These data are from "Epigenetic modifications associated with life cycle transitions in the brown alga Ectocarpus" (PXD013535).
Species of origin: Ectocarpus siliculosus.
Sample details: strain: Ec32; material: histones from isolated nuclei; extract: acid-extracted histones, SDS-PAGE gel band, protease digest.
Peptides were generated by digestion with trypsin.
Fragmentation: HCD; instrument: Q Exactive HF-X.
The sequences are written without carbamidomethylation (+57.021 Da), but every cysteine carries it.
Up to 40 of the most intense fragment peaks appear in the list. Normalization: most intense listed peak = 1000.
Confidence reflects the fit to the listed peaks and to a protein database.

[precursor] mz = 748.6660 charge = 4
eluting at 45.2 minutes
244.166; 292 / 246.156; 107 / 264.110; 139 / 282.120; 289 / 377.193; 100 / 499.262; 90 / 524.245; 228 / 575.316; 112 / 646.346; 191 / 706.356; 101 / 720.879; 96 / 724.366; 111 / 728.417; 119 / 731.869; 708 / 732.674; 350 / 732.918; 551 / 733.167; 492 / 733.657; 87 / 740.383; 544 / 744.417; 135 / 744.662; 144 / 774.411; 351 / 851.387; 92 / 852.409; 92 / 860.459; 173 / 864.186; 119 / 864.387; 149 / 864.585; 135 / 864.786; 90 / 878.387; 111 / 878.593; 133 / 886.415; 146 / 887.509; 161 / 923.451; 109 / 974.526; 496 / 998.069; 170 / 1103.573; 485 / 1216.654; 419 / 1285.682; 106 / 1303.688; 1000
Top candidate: LRYVEVKHGRIAM[+15.9949]LAIAGHLTQQNTR (weak)
Observed mass: 2990.635 Da
Assignments:
| m/z | ion |
|---|---|
| 860.46 | y7 |
| 499.26 | y8^2 +H |
| 998.07 | b18^2 |
| 646.35 | y12-18^2 |
| 744.42 | parent-17^4 |
| 744.66 | parent-17^4 isotope |
Probably mixed in: GHSLESIQASIEAR/2 at m/z 749.39, with y2 246.16, b3 282.12, b5 524.25, y5 575.32, b7 724.37, y7 774.41, y9 974.53, y10 1103.57, y11 1216.65, y12 1303.69